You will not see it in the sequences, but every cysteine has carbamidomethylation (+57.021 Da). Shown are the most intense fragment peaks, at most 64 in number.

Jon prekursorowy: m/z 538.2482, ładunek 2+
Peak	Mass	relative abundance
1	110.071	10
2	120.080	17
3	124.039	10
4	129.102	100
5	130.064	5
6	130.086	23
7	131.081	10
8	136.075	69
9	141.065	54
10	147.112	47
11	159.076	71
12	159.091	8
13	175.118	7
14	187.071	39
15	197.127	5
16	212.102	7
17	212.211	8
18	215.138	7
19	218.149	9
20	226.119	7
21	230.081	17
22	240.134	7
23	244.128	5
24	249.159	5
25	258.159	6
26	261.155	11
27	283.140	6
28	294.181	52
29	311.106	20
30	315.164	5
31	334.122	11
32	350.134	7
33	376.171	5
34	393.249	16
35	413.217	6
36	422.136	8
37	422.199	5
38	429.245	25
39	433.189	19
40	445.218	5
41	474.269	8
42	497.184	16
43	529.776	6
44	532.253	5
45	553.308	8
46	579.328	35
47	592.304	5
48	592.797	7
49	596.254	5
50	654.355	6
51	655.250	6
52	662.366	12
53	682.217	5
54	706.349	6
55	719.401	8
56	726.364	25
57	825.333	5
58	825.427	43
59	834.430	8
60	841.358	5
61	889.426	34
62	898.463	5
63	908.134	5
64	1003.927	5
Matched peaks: imm. F at 120.080 | y1-H2O at 129.102 | y1-NH3 at 130.086 | imm. Y at 136.075 | y1 at 147.112 | a2 at 159.076 | imm. W at 159.091 | b2 at 187.071 | y2 at 294.181 | internal YM[+15.9949] at 311.106 | internal M[+15.9949]W at 334.122 | b3 at 350.134 | y3 at 393.249 | y6-CH4SO²⁺ at 413.217 | internal M[+15.9949]WV at 433.189 | y6²⁺ at 445.218 | internal YM[+15.9949]W at 497.184 | y4 at 579.328 | internal YM[+15.9949]WV at 596.254 | y5-CH4SO at 662.366 | y5 at 726.364 | y6-CH4SO at 825.427 | y6 at 889.426
Best match: GEYM[+15.9949]WVFK
Reliability: 0.99
Monoisotopic mass: 1074.4845 Da | Mass error: -2.4 ppm | Matched intensity: 66% | Bond coverage: 6 of 7 | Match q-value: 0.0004 | Order taken from the database: G1-E2

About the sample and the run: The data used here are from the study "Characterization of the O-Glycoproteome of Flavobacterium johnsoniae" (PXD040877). The material is from Flavobacterium johnsoniae UW101. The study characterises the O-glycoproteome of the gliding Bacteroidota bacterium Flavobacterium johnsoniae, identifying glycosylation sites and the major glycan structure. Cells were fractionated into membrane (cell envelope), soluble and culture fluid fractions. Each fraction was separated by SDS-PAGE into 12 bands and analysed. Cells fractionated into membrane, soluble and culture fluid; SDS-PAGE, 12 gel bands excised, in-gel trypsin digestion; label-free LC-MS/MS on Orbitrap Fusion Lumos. The sample: strain: UW101; extract: SDS-PAGE gel bands, trypsin digest. The peptides come from proteins digested with trypsin. The measurements were made on Orbitrap Fusion Lumos.